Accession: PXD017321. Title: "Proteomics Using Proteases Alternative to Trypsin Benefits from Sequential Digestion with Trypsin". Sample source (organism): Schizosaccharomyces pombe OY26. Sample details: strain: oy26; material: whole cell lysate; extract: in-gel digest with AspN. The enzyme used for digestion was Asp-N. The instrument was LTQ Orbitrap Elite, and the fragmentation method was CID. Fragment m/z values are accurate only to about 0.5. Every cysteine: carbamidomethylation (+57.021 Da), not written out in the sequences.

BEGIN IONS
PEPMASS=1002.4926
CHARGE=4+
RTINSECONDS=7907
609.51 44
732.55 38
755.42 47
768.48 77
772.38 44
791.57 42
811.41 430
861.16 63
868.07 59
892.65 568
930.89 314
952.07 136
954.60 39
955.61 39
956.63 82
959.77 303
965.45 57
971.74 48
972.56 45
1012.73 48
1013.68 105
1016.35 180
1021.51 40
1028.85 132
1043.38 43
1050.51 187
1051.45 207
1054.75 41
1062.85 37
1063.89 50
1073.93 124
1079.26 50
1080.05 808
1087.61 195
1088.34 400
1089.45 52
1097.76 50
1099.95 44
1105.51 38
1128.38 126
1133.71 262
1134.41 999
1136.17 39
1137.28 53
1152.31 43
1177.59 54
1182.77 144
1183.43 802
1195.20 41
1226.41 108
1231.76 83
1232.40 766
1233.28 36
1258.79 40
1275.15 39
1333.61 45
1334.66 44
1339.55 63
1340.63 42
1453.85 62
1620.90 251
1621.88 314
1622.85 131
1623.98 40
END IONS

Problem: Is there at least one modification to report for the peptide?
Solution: No modification to report.

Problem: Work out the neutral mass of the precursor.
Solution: 4005.941 Da, obtained as 4 × (m/z − 1.00728).

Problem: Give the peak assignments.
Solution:
732.55 y5
1339.55 y10
1620.90 y13 +PAI
1087.61 y18++
1050.51 y26+++
1133.71 y28+++ +YS
1182.77 y29+++ +F
1231.76 y30+++ +F
772.38 b6
1333.61 b11
1340.63 y10 isotope
1621.88 y13 isotope

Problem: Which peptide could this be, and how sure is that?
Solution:
  DAQFFYSLCSNPFQKPVPFIPAIDDTFEFYFKK [0.99]

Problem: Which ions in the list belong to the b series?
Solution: b6 and b11.